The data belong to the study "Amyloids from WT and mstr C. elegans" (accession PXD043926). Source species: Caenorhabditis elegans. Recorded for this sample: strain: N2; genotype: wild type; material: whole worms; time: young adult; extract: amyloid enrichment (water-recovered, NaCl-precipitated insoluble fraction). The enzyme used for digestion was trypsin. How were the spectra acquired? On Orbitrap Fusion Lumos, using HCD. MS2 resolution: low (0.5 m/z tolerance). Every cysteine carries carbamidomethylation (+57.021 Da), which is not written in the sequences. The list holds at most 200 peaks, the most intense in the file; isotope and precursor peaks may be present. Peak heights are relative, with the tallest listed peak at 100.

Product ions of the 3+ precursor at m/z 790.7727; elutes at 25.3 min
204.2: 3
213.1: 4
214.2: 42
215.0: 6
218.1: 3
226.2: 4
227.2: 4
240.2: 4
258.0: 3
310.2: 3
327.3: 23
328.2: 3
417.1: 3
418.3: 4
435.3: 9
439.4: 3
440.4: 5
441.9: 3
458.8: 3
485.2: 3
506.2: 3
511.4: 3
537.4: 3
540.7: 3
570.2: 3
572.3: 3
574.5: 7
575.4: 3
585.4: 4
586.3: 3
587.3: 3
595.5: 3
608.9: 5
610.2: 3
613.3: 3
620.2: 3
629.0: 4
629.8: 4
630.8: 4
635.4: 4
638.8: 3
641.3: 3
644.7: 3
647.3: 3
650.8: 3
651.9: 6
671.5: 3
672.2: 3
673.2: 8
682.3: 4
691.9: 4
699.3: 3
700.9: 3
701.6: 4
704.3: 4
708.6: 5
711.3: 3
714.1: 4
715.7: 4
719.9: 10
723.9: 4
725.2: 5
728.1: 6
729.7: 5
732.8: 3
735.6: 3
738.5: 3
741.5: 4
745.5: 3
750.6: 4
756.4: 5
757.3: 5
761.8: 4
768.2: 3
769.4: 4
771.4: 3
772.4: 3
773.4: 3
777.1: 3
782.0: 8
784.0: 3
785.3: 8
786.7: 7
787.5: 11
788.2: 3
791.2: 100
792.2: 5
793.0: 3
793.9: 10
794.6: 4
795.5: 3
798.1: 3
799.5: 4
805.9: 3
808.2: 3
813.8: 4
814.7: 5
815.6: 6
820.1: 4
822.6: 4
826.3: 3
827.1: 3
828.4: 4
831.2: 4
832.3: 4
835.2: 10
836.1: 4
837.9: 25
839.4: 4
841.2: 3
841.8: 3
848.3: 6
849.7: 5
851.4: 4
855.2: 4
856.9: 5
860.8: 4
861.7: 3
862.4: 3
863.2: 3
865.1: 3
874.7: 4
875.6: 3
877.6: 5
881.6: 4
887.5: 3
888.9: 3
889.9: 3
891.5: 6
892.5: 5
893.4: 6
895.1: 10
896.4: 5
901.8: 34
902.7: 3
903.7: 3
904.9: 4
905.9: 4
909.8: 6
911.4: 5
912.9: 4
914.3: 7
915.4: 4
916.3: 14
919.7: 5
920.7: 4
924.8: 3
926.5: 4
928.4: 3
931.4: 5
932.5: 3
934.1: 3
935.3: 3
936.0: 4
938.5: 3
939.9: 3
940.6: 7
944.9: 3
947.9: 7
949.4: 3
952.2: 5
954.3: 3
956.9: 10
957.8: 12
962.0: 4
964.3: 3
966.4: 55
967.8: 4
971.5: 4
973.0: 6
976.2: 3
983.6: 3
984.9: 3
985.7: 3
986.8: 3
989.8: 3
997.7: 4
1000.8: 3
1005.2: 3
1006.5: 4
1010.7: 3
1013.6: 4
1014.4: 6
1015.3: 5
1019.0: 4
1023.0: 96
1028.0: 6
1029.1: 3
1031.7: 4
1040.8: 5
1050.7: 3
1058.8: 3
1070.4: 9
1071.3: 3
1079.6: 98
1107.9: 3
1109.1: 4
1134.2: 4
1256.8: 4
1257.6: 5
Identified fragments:
- 1079.6: y20^2
- 1023.0: y19^2
- 966.4: y18^2
- 214.2: b2
- 901.8: y17^2
- 837.9: y16^2
- 327.3: b3
- 793.9: y15^2
- 719.9: y20^3
- 1070.4: y20-H2O^2
- 574.5: y6
- 440.4: b4
- 1256.8: y12
- 1031.7: y10
- 575.4: y6 M+1
Peptide: NVIIEQSWGSPKITKDGVTVAK [very high]
Modifications: none | Theoretical neutral mass: 2369.2955 Da | Intensity explained: 33% | Bond coverage: 9 of 21 | Species: Caenorhabditis elegans | Observed mass: 2369.296 Da